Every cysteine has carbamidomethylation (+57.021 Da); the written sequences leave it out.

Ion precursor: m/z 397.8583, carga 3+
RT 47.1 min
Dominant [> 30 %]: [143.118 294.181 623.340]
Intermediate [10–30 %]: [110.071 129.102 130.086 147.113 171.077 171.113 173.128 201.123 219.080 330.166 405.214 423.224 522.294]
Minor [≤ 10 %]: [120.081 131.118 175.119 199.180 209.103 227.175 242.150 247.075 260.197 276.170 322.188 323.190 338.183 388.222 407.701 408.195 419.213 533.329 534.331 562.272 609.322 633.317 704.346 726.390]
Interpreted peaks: 110.071 immonium H; 175.119 y1; 219.080 a2; 247.075 b2; 338.183 y2; 407.701 y7-H2O++; 408.195 y7-NH3++; 562.272 y4; 633.317 y5; 704.346 y6
Putative peptide: DMLQAASHYR (0.90)
PTMs: none
Molecular formula: C50H78N16O16S
Precursor error: +2.4 ppm
Backbone bonds with an ion: 6 of 9
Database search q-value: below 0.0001
Species: Homo sapiens
Precursor neutral mass: 1190.553 Da
Stretches of unproven order: D1-M2, L3-Q4, S7-H8

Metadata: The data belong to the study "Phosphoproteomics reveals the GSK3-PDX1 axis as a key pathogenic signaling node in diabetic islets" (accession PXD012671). Species listed for the study: Homo sapiens and Mus musculus. Conditions of this sample: material: pancreatic islets. Peptides were generated by digestion with trypsin. Note that the data were acquired on Q Exactive with HCD fragmentation.